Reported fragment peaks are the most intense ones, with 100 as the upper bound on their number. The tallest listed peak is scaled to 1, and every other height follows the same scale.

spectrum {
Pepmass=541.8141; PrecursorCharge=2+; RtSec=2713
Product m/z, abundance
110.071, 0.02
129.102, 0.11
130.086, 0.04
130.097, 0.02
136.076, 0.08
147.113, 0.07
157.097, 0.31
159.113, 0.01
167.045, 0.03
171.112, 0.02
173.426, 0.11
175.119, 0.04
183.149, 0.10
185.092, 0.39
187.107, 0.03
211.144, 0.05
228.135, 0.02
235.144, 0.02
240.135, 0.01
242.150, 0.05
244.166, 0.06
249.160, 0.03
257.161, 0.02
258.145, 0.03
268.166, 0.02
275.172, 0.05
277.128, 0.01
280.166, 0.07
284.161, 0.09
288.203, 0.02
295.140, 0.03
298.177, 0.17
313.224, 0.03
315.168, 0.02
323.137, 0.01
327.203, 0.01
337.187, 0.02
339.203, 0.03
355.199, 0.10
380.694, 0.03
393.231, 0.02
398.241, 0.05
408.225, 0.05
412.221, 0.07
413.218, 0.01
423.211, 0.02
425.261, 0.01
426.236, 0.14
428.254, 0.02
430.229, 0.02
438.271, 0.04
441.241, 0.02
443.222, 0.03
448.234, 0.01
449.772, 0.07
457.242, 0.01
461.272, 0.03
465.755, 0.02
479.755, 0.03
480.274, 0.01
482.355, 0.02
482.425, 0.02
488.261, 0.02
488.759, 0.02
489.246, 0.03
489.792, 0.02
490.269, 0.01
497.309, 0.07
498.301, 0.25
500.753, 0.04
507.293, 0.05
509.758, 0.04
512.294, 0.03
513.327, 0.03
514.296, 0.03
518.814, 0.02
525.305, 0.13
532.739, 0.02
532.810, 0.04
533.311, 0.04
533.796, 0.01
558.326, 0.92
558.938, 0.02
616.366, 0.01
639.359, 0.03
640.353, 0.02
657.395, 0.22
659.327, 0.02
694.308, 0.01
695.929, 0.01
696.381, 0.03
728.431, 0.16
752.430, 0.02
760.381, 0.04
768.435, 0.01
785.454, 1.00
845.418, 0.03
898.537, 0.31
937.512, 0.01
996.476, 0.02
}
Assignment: SPIGAVPK[Carboxymethyl]QK
Reliability: leaning, 75%
Assigned peaks: 129.102 y1-H2O, 130.086 y1-NH3, 147.113 y1, 157.097 a2, 171.112 internal IG, 183.149 internal PI-CO, 185.092 b2, 211.144 internal PI, 228.135 internal GAV, 242.150 internal IGA, 257.161 y2-H2O, 258.145 y2-NH3, 268.166 internal PIG, 275.172 y2, 280.166 b3-H2O, 284.161 internal PK[Carboxymethyl], 298.177 b3, 315.168 internal K[Carboxymethyl]Q, 327.203 a4, 337.187 b4-H2O, 339.203 internal PIGA, 355.199 b4, 393.231 y7^2, 398.241 a5, 408.225 b5-H2O, 412.221 internal PK[Carboxymethyl]Q, 426.236 b5, 438.271 internal PIGAV, 449.772 y8^2, 461.272 y3, 497.309 a6, 498.301 y9^2, 507.293 b6-H2O, 525.305 b6, 532.810 parent-H2O^2, 533.311 parent-H2O^2 13C, 558.326 y4, 657.395 y5, 728.431 y6, 785.454 y7, 898.537 y8

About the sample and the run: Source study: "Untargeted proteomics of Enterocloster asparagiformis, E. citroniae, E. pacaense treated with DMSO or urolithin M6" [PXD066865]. The sample: material: cell lysate; treatment: vehicle (DMSO); time: 4 h. Digestion of the proteins employed trypsin. Run on Orbitrap Fusion.